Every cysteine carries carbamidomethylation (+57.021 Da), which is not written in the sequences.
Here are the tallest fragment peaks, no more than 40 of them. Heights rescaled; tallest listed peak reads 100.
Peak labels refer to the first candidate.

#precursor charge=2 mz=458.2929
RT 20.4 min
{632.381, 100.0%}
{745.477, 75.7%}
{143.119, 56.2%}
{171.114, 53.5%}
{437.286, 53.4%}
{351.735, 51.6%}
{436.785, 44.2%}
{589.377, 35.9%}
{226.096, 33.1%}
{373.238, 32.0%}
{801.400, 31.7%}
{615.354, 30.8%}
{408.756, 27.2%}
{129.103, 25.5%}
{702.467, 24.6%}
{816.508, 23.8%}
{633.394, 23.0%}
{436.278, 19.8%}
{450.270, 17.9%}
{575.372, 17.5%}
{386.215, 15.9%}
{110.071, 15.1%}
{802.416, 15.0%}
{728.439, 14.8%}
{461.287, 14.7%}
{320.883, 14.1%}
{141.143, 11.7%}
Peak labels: {"575.372": "y4", "632.381": "y5", "745.477": "y6", "373.238": "y6^2", "816.508": "y7", "408.756": "y7^2", "171.114": "b2", "129.103": "y1-H2O", "615.354": "y5-NH3", "728.439": "y6-NH3", "143.119": "a2"}
Call: VAIGK(+43.01)TRK (prob. 0.85)
Modifications: carbamylation on K5 | Molecular formula: C39H74N14O11 | Matched intensity: 52% | Protein's organism: Pogona vitticeps | Precursor neutral mass: 914.571 Da | Order taken from the database: K5-K8

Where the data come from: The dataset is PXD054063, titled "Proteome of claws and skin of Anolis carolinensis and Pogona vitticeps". Organisms in this study: Anolis carolinensis and Pogona vitticeps. Tissue lysed in urea/thiourea/CHAPSO/DTT at 70 °C, homogenized, reduced, alkylated, SP3 bead cleanup, trypsin/LysC digestion, SPE; nano-LC Ultimate 3000 with Orbitrap Exploris 480 and FAIMS. Sample conditions: material: back skin. Cleaved with trypsin. The fragmentation method was HCD, and the measurements were made on Orbitrap Exploris 480.